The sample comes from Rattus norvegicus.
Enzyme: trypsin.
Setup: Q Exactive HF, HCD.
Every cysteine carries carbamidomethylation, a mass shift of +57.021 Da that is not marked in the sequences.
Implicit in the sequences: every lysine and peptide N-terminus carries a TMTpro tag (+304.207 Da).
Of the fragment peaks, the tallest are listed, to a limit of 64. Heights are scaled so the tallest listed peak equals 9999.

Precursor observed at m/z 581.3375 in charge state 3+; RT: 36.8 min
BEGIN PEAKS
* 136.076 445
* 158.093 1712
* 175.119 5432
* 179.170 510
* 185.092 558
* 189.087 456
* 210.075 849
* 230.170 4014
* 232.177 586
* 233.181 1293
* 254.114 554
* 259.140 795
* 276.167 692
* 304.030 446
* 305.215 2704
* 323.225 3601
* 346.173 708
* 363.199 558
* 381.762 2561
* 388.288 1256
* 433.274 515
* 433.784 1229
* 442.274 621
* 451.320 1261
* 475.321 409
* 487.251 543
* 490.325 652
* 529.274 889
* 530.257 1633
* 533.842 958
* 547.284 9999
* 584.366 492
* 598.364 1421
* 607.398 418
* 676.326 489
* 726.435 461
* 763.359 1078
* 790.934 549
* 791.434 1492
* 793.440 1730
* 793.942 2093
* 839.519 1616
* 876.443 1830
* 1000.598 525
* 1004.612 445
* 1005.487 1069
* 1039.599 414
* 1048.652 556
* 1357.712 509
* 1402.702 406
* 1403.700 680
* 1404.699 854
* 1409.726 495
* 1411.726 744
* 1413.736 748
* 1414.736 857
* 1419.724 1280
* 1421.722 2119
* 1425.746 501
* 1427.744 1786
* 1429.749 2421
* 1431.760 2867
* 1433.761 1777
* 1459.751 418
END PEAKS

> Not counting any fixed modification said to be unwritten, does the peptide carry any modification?
None to report.

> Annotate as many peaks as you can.
y1 +R = 175.119; y2 +T = 276.167; y3 +S = 363.199; y5 +PS = 547.284; y6 +E = 676.326; y7 +S = 763.359; y8 +L = 876.443; y9 +E = 1005.487; b2++ +KE = 433.784; b3++ +L = 490.325; b4++ +S = 533.842; b5++ +E = 598.364; y1-NH3 = 158.093; y2-NH3 = 259.140; y3-NH3 = 346.173; y5-H2O = 529.274; y5-NH3 = 530.257; intact tag = 305.215

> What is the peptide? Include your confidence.
- KELSEPSSTR: confident, 99%

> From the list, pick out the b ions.
b2, b3, b4 and b5.